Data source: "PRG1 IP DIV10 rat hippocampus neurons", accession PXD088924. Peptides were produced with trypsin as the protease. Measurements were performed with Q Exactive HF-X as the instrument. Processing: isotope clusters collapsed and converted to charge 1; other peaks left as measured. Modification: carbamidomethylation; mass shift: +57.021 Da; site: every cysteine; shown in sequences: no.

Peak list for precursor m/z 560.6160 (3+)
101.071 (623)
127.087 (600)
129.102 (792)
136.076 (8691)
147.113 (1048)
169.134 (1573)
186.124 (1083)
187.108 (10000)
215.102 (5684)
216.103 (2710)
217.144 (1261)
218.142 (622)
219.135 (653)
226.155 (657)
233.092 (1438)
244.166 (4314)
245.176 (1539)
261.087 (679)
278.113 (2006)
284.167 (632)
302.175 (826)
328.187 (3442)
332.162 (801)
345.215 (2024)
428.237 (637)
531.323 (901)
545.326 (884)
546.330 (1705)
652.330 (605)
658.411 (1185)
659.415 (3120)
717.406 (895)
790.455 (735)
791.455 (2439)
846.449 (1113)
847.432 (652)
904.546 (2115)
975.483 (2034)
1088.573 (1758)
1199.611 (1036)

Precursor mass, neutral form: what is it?
Subtract 1.00728 from the m/z and multiply the result by 3: 1678.826 Da.

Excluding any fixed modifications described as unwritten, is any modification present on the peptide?
None to report.

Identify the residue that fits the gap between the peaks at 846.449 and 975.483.
The peaks are 129.034 apart, matching glutamate (E) with residue mass 129.043.

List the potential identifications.
YNVSQLEEWLRDK (confident)

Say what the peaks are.
101.07 imm. Q, 129.10 y1-H2O, 136.08 imm. Y, 147.11 y1, 261.09 b2-NH3, 278.11 b2, 531.32 y4, 652.33 y10 2+, 717.41 y5, 846.45 y6, 975.48 y7, 1088.57 y8, 1199.61 y9-NH3

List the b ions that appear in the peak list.
b2.